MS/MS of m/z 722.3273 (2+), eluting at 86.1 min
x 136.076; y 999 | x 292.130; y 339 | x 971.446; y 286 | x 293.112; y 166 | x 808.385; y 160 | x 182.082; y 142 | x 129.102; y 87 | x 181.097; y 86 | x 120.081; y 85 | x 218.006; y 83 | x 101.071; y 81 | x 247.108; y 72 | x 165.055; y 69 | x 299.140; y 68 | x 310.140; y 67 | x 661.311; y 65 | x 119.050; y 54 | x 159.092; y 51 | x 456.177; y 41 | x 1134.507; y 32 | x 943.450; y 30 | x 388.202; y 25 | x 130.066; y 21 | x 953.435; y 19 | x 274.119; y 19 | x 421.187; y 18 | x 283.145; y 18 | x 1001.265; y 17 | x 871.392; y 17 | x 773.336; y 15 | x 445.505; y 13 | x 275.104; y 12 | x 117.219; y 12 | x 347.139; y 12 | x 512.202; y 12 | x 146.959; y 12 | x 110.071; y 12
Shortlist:
1. KQMSWFYYQY	0.99
Mods: none | Monoisotopic mass: 1442.6329 Da | Share of listed intensity explained: 79% | Bonds covered: 6 of 9 | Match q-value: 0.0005 | From protein: Serine palmitoyltransferase small subunit A (SPTSSA, Q969W0) | Protein's organism: Homo sapiens
Annotation:
m/z 136.08: immonium Y
m/z 292.13: y2-H2O
m/z 971.45: b7
m/z 293.11: y2-NH3
m/z 808.39: b6
m/z 182.08: y1
m/z 120.08: immonium F
m/z 101.07: immonium Q
m/z 310.14: y2
m/z 661.31: b5
m/z 159.09: immonium W
m/z 456.18: y3-NH3
m/z 1134.51: b8
m/z 943.45: a7
m/z 388.20: b3
m/z 953.44: b7-H2O
m/z 274.12: internal SW
m/z 421.19: internal SWF
m/z 347.14: internal QMS

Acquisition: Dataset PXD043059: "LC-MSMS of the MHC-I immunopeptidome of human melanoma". The specimen is from Homo sapiens. Experimental condition: extract: MHC class I immunoprecipitated peptides. Proteolytic digestion was not part of the sample preparation. Analysis was carried out on orbitrap.